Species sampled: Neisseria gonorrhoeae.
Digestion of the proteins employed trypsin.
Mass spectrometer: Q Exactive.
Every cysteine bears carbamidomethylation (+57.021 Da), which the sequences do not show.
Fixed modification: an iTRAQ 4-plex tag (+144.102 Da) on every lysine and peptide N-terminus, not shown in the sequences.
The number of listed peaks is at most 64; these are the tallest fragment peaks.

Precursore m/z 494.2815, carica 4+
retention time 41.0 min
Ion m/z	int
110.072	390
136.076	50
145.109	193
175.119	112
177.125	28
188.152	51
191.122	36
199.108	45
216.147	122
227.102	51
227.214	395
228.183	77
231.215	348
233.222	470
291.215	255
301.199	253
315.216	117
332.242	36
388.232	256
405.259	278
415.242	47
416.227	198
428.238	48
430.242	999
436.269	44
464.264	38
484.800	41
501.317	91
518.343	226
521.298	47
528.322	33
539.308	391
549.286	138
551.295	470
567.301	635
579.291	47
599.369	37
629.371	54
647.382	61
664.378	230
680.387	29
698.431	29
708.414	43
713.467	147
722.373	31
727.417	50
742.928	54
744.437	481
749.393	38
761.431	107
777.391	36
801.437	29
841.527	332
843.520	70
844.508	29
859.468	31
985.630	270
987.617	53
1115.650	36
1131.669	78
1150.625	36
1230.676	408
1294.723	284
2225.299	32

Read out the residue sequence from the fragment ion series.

The precursor sits at m/z 494.2815 with charge 4+, so the neutral mass is 1973.097 Da.

y series (read from the C-terminus; start 19.018, water plus a proton):
y1 291.215: +272.197 = K(+144.10)
y2 405.259: +114.044 = N
y3 518.343: +113.084 = L/I
y4 647.382: +129.039 = E
y5 744.437: +97.055 = P
y6 859.468: +115.031 = D
y7 1131.669: +272.201 = K(+144.10)
y8 1294.723: +163.054 = Y
Subtracting the last y ion from MH+: 679.38 = a stretch of undetermined residues

Take a proton (1.007) as the start and read the b series from the N-terminus:
b1 216.147: +215.140 = A with the terminal +144.10
b2 315.216: +99.069 = V
b3 430.242: +115.026 = D
b4 567.301: +137.059 = H
b5 680.387: +113.086 = L/I
b7 1115.650: +435.263 = a gap that fits K(+144.10) + Y (order open)
b8 1230.676: +115.026 = D

AVDHIYKDPELNK, calculated mass 1973.095 Da, is the peptide that was matched. Caveat: nothing in these steps tells L from I.

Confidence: high
Fragment matches: 291.215 -> y_1, 405.259 -> y_2, 518.343 -> y_3, 647.382 -> y_4, 744.437 -> y_5, 859.468 -> y_6, 1131.669 -> y_7, 1294.723 -> y_8, 216.147 -> b_1, 315.216 -> b_2, 430.242 -> b_3, 567.301 -> b_4, 680.387 -> b_5, 1115.650 -> b_7, 1230.676 -> b_8, 388.232 -> y_2-NH3, 501.317 -> y_3-NH3, 629.371 -> y_4-H2O, 727.417 -> y_5-NH3, 549.286 -> b_4-H2O, 188.152 -> a_1, 539.308 -> a_4, 199.108 -> int. PE-CO, 227.102 -> int. PE, 436.269 -> int. YK, 551.295 -> int. YKD, 664.378 -> int. IYKD, 110.072 -> imm H, 136.076 -> imm Y, 145.109 -> cleaved tag
Probably mixed in: QAAIAVLR (2+), giving 175.119 -> y_1, 415.242 -> b_3, 599.369 -> b_5, 698.431 -> b_6, 713.467 -> y_7